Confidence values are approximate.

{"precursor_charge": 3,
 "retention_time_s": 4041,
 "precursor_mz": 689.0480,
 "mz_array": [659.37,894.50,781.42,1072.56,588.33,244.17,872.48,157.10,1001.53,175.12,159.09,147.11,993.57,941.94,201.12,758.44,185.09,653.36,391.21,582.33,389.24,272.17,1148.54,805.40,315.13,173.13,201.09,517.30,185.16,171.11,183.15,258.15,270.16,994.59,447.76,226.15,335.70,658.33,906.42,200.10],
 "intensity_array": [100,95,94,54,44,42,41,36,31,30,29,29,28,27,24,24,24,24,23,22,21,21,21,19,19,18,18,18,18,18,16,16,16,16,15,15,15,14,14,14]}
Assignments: y1 (147.11); internal VA (171.11); internal AQ (200.10); internal AE (201.09); b2 (226.15); y2-H2O (258.15); internal AEN (315.13); y3 (389.24); b7^2+ (391.21); b8^2+ (447.76); y4 (517.30); b5 (582.33); y5 (588.33); b6 (653.36); y6 (659.37); y7 (758.44); b7 (781.42); y8 (872.48); b8 (894.50); b9 (993.57); y9 (1001.53); y10 (1072.56)
Rank 1: KPELNAQLVAENVAAQLEK, probability 99%
Chemical formula: C90H153N25O30
Precursor mass error: +0.3 ppm
Share of listed intensity explained: 66%
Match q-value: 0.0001
Protein: Small ribosomal subunit protein uS3 (rpsC, Q2RFQ3)
Position in protein: 107-125
Organism: Moorella thermoacetica
Order not shown by the fragments: K1-P2, E3-N5, L17-E18

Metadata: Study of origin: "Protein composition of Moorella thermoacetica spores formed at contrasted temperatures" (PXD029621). Species sampled: Moorella thermoacetica ATCC 39073. Spores lysed by bead beating, proteins given a short SDS-PAGE migration and in-gel trypsin digestion; nanoLC C18 75-min gradient on a Q Exactive Plus, data-dependent HCD, label-free spectral counting. Experimental condition: strain: ATCC 39073; material: spores; treatment: sporulation at 55 °C; medium: meat liver agar; extract: total spore protein extract. Enzymatic digestion was performed using trypsin. These are HCD spectra acquired on Exactive Plus.